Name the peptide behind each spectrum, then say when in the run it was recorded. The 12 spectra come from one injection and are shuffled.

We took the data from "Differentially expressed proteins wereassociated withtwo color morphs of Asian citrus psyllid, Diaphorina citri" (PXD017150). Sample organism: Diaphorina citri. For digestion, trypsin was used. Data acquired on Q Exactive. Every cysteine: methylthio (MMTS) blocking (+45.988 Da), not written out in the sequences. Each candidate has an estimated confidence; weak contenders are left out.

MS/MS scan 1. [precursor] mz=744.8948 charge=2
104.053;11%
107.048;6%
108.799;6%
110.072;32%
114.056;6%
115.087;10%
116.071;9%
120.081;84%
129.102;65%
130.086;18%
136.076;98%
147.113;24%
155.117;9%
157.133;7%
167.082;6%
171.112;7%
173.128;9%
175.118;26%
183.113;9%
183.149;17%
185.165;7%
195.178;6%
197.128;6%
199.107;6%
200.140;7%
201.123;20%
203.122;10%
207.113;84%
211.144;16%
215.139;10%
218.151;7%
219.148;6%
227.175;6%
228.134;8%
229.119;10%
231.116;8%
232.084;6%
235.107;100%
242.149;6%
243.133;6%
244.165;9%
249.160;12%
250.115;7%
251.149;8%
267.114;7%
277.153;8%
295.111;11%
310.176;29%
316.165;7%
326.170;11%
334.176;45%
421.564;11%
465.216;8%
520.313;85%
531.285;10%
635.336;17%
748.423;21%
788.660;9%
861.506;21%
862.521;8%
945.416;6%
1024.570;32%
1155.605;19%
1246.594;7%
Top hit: SFVMYILDPIYK (very strong)
Marked peaks:
y_1+	147.113
y_2+	310.176
y_4+	520.313
y_5+	635.336
y_6+	748.423
y_7+	861.506
y_8+	1024.570
y_9+	1155.605
b_2+	235.107
b_3+	334.176
b_4+	465.216
y_1-H2O+	129.102
y_1-NH3+	130.086
b_3-H2O+	316.165
a_2+	207.113
internal-PI-CO	183.149
internal-LD-CO	201.123
internal-VM-CO	203.122
internal-PI	211.144
internal-IL	227.175
internal-LD	229.119
internal-VM	231.116
internal-YI-CO	249.160
internal-MY-CO	267.114
internal-YI	277.153
internal-MY	295.111
internal-LDP	326.170
immonium M	104.053
immonium F	120.081
immonium Y	136.076
Retention time: 78.7 min

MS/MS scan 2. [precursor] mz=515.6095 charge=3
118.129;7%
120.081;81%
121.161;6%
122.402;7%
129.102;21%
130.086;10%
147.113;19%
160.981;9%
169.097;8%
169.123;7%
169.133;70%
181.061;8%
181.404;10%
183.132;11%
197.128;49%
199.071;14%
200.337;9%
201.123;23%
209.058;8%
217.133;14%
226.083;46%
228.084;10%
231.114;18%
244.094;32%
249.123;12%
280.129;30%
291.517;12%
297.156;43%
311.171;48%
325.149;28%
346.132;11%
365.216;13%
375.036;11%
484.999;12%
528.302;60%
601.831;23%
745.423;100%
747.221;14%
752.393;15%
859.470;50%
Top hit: ENVFPVNPPKFEK (very strong)
Marked peaks:
y_1+	147.113
y_6+	745.423
y_7+	859.470
y_9++	528.302
y_10++	601.831
b_2+	244.094
y_1-H2O+	129.102
y_1-NH3+	130.086
b_2-H2O+	226.083
b_3-H2O+	325.149
internal-PV-CO	169.133
internal-PV	197.128
internal-PVN	311.171
immonium F	120.081
Retention time: 41.7 min

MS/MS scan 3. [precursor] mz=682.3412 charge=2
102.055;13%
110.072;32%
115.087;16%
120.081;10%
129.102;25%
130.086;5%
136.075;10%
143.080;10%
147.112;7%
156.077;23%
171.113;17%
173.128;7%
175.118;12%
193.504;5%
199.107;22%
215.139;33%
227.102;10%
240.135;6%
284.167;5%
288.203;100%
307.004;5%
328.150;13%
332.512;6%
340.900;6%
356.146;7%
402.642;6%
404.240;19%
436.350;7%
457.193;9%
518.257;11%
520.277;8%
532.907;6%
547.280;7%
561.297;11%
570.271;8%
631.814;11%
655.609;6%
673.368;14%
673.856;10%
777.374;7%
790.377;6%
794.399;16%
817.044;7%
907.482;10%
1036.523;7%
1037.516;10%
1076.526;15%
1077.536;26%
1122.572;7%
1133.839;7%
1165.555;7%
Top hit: TPEELIYENQK (very strong)
Marked peaks:
y_1+	147.112
y_4+	518.257
y_6+	794.399
y_7+	907.482
y_8+	1036.523
y_9+	1165.555
y_10++	631.814
b_2+	199.107
b_3+	328.150
b_4+	457.193
b_5+	570.271
y_1-H2O+	129.102
y_1-NH3+	130.086
y_6-NH3+	777.374
a_2+	171.113
internal-PEE	356.146
immonium E	102.055
immonium Y	136.075
Retention time: 31.5 min

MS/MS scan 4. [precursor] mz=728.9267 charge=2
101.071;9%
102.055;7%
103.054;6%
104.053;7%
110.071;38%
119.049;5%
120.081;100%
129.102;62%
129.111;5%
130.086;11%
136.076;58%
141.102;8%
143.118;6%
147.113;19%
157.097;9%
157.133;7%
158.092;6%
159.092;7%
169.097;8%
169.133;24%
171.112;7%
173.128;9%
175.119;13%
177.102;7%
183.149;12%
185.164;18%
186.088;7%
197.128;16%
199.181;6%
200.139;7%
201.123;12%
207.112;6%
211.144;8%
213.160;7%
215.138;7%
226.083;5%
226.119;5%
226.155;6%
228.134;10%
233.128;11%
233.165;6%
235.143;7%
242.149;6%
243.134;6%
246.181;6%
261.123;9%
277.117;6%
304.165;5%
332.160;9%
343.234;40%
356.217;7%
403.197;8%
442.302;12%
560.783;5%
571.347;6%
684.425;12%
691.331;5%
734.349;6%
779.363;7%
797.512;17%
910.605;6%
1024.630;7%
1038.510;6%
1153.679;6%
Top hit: VGFENLLLEVPVK (very strong)
Marked peaks:
y_1+	147.113
y_2+	246.181
y_3+	343.234
y_4+	442.302
y_5+	571.347
y_6+	684.425
y_7+	797.512
y_8+	910.605
y_9+	1024.630
y_10+	1153.679
b_2+	157.097
b_3+	304.165
y_1-NH3+	130.086
a_2+	129.102
internal-VP-CO	169.133
internal-VP	197.128
internal-NL-CO	200.139
internal-LE-CO	215.138
internal-NL	228.134
internal-LE	243.134
internal-FE	277.117
internal-LLE	356.217
immonium E	102.055
immonium F	120.081
Retention time: 72.3 min

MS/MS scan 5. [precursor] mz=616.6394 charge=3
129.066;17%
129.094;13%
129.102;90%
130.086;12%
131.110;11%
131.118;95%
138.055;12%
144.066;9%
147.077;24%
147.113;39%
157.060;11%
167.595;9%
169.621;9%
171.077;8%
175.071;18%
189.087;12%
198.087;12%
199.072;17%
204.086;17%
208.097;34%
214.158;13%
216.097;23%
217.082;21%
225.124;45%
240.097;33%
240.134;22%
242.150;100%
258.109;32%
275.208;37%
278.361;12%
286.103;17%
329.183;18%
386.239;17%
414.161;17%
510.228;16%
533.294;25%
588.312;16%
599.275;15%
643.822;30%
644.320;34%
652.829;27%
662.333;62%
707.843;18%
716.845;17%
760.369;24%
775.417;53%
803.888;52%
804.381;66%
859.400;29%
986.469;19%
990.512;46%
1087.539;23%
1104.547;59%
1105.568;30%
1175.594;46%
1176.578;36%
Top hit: LQSSEQANSQLEEEKK (very strong)
Marked peaks:
y_1+	147.113
y_2+	275.208
y_4+	533.294
y_5+	662.333
y_6+	775.417
y_8+	990.512
y_9+	1104.547
y_10+	1175.594
y_12++	716.845
y_13++	760.369
y_14++	803.888
b_2+	242.150
b_3+	329.183
y_1-H2O+	129.102
y_1-NH3+	130.086
y_3-H2O+	386.239
y_5-H2O+	644.320
y_9-NH3+	1087.539
y_11-NH3++	643.822
y_12-H2O++	707.843
y_15-NH3++	859.400
b_2-NH3+	225.124
a_2+	214.158
internal-SS-CO	147.077
internal-SS-H2O	157.060
internal-SS	175.071
internal-SE-CO	189.087
internal-QS-H2O	198.087
internal-SE-H2O	199.072
internal-QS	216.097
internal-SE	217.082
internal-EQ-H2O	240.097
internal-EQ	258.109
Retention time: 13.5 min

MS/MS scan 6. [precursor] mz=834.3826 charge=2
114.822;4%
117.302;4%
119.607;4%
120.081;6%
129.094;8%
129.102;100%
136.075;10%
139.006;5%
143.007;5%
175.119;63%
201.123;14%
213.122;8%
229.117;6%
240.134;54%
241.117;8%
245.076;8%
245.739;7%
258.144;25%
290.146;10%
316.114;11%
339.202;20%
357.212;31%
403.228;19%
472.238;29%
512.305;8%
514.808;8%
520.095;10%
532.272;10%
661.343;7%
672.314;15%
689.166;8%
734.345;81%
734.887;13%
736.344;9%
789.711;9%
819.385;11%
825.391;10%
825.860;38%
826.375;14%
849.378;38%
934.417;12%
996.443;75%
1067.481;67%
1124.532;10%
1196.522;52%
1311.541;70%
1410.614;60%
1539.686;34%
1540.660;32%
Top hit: KEVDEAFDAMEIDR (very strong)
Marked peaks:
y_1+	175.119
y_2+	290.146
y_3+	403.228
y_4+	532.272
y_6+	734.345
y_7+	849.378
y_8+	996.443
y_9+	1067.481
y_10+	1196.522
y_11+	1311.541
y_12+	1410.614
b_2+	258.144
b_3+	357.212
b_4+	472.238
b_6+	672.314
b_7+	819.385
b_8+	934.417
b_2-H2O+	240.134
b_2-NH3+	241.117
b_3-H2O+	339.202
prec-NH3++	825.860
internal-EV-CO	201.123
internal-EV	229.117
internal-DE	245.076
internal-DEA	316.114
immonium F	120.081
Retention time: 41.6 min

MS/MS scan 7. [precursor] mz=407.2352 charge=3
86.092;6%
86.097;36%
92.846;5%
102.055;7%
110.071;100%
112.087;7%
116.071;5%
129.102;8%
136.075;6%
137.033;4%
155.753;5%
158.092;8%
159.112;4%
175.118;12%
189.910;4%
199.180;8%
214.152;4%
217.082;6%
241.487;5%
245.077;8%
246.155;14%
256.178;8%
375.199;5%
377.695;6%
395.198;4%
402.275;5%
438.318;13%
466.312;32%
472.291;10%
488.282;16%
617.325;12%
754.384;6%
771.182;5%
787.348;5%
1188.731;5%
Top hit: RVPLHELEAR (very strong)
Marked peaks:
y_1+	175.118
y_2+	246.155
y_3+	375.199
y_4+	488.282
y_5+	617.325
y_6+	754.384
y_6++	377.695
b_2+	256.178
b_4+	466.312
y_1-NH3+	158.092
a_4+	438.318
immonium L/I	86.097
immonium E	102.055
immonium H	110.071
immonium R-NH3	112.087
Retention time: 22.8 min

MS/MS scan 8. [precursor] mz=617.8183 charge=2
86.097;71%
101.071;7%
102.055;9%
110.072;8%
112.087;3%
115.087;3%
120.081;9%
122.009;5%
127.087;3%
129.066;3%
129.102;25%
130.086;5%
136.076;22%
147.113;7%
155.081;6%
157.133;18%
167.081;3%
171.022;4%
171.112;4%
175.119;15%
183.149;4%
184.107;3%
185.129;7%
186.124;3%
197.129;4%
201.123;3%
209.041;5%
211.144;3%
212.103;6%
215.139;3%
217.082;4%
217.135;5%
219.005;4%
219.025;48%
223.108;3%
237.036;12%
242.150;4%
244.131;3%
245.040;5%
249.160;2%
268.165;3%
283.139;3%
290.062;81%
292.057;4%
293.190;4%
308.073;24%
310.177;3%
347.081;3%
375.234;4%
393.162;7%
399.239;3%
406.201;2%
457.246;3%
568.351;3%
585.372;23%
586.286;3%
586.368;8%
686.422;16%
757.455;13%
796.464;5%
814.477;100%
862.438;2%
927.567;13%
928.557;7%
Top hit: CSAIGATPISIR (very strong)
Marked peaks:
y_1+	175.119
y_3+	375.234
y_5+	585.372
y_6+	686.422
y_7+	757.455
y_8+	814.477
y_9+	927.567
b_2+	237.036
b_3+	308.073
y_5-NH3+	568.351
y_8-H2O+	796.464
b_2-H2O+	219.025
b_3-H2O+	290.062
a_1+	122.009
a_2+	209.041
internal-GA-CO	101.071
internal-GA	129.066
internal-AI-CO	157.133
internal-IG	171.112
internal-PI-CO	183.149
internal-AI	185.129
internal-IS	201.123
internal-PI	211.144
internal-AIG	242.150
immonium L/I	86.097
immonium R-NH3	112.087
Retention time: 42.8 min

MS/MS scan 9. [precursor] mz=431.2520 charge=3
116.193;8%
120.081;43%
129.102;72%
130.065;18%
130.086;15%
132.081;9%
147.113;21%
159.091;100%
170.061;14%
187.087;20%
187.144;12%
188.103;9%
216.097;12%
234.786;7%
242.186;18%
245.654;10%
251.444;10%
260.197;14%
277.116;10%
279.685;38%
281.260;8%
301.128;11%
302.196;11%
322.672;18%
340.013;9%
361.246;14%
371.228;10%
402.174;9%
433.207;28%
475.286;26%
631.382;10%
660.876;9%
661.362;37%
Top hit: LKEFIWNTLK (very strong)
Marked peaks:
y_1+	147.113
y_2+	260.197
y_3+	361.246
y_4+	475.286
y_5+	661.362
b_2+	242.186
b_3+	371.228
b_5+	631.382
y_1-H2O+	129.102
y_1-NH3+	130.086
y_5-NH3++	322.672
internal-NT-CO	188.103
internal-NT	216.097
internal-EF	277.116
internal-WN	301.128
internal-WNT	402.174
immonium F	120.081
immonium W	159.091
Retention time: 52.6 min

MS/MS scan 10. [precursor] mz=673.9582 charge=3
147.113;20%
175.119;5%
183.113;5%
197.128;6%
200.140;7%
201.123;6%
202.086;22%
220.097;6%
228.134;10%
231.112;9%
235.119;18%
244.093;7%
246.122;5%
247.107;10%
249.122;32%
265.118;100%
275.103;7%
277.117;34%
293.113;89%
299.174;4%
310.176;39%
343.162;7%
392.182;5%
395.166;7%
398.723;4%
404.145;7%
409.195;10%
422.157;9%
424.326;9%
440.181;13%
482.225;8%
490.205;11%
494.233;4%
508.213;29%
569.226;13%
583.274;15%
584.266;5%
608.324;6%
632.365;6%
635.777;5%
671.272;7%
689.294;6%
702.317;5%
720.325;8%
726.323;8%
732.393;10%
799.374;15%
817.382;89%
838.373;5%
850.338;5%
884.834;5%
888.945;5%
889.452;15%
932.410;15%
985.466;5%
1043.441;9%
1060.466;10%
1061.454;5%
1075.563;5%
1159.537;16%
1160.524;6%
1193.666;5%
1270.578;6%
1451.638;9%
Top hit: YEFEYEVQDPHTGDYK (very strong)
Marked peaks:
y_1+	147.113
y_2+	310.176
y_4+	482.225
y_5+	583.274
y_6+	720.325
y_7+	817.382
y_7++	409.195
y_8+	932.410
y_9+	1060.466
y_10+	1159.537
y_12+	1451.638
y_12++	726.323
b_2+	293.113
b_3+	440.181
b_4+	569.226
y_6-H2O+	702.317
y_7-H2O+	799.374
y_9-NH3+	1043.441
y_11-H2O+	1270.578
b_2-H2O+	275.103
a_2+	265.118
internal-VQ-CO	200.140
internal-VQ	228.134
internal-PH	235.119
internal-QD	244.093
internal-EF-CO	249.122
internal-EF	277.117
internal-VQD	343.162
internal-YEV	392.182
internal-EYE-H2O	404.145
internal-EYE	422.157
internal-PHTGD	508.213
Retention time: 38.7 min

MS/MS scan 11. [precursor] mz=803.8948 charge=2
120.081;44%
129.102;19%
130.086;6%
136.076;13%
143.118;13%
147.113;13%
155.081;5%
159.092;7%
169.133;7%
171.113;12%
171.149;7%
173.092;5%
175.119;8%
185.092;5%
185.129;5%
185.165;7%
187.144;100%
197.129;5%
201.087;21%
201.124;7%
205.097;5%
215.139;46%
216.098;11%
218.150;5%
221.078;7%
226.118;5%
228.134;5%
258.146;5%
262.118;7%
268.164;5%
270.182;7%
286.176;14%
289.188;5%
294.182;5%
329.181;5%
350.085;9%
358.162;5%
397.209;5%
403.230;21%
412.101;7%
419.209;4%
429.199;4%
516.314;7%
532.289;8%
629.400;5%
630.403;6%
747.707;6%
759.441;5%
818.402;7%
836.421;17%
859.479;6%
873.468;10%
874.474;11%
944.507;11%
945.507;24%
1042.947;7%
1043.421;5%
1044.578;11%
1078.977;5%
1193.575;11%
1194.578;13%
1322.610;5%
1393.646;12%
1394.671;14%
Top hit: TIAECVADELINAAK (very strong)
Marked peaks:
y_1+	147.113
y_2+	218.150
y_3+	289.188
y_4+	403.230
y_5+	516.314
y_6+	629.400
y_8+	873.468
y_9+	944.507
b_2+	215.139
b_3+	286.176
y_1-H2O+	129.102
y_1-NH3+	130.086
y_2-NH3+	201.124
b_2-H2O+	197.129
b_3-H2O+	268.164
b_4-H2O+	397.209
a_2+	187.144
internal-AEC	350.085
internal-DEL	358.162
internal-ADEL	429.199
Retention time: 78.2 min

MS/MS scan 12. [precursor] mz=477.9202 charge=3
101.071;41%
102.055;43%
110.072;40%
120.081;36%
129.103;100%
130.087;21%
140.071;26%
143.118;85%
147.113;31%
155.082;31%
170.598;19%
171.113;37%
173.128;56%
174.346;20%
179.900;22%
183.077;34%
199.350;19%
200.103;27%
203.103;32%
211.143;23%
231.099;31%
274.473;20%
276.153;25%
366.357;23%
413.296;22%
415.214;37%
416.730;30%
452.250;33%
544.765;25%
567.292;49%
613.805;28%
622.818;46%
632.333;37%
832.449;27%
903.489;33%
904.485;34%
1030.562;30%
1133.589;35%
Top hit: VAQTEASLAREEK (very strong)
Marked peaks:
y_1+	147.113
y_2+	276.153
y_3++	203.103
y_5+	632.333
y_7+	832.449
y_7++	416.730
y_8+	903.489
y_8++	452.250
y_10+	1133.589
y_10++	567.292
b_2+	171.113
y_1-H2O+	129.103
y_1-NH3+	130.087
y_11-NH3++	622.818
a_2+	143.118
immonium Q	101.071
immonium E	102.055
y_8+ 13C	904.485
Retention time: 13.9 min